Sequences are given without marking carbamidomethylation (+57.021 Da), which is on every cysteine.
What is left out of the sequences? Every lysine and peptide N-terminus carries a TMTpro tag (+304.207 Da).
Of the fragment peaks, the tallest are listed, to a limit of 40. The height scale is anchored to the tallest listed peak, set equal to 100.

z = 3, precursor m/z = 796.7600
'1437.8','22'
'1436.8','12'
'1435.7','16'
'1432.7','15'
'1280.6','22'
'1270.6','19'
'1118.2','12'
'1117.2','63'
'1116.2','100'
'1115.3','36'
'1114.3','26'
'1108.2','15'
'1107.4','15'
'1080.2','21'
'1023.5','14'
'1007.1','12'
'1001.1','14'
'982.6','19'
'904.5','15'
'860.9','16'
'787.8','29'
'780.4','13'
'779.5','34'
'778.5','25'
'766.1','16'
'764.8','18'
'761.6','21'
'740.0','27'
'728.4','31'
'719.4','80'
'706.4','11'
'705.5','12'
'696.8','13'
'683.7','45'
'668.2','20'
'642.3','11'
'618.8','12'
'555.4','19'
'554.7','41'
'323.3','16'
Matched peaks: {"y(5)+": 668.2, "y(8)+": 1023.5, "y(10)+": 1280.6, "y(14)++": 1007.1, "b(5)++": 554.7, "b(6)++": 618.8, "b(7)++": 683.7, "b(8)++": 740.0, "b(10)++": 860.9, "b(12)++": 982.6}
Ranking:
1) AANKDQELIENESYR (firm)
Mods: only the fixed ones | Monoisotopic mass: 2387.2578 Da | Error: +0.2 ppm | Protein's organism: Homo sapiens | Precursor neutral mass: 2387.258 Da | Order taken from the database: A2-D5, I9-E10, N11-E12, S13-R15

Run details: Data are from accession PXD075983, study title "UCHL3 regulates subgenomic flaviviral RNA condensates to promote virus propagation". organism=Homo sapiens. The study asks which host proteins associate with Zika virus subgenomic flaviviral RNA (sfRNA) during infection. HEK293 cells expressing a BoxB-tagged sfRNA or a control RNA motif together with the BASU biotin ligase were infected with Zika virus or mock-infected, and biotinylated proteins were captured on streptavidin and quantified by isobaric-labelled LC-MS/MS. Recorded for this sample: strain: HEK293; material: streptavidin pulldown of cell lysate; extract: biotinylated proteins (BASU proximity labelling, streptavidin enrichment); mixed conditions: ZIKV sfRNA-BoxB or control RNA motif, Zika virus or mock infection. Digestion protease: trypsin. The instrument in this experiment was Q Exactive HF; ions were fragmented by CID. Fragment tolerance: 0.5 m/z.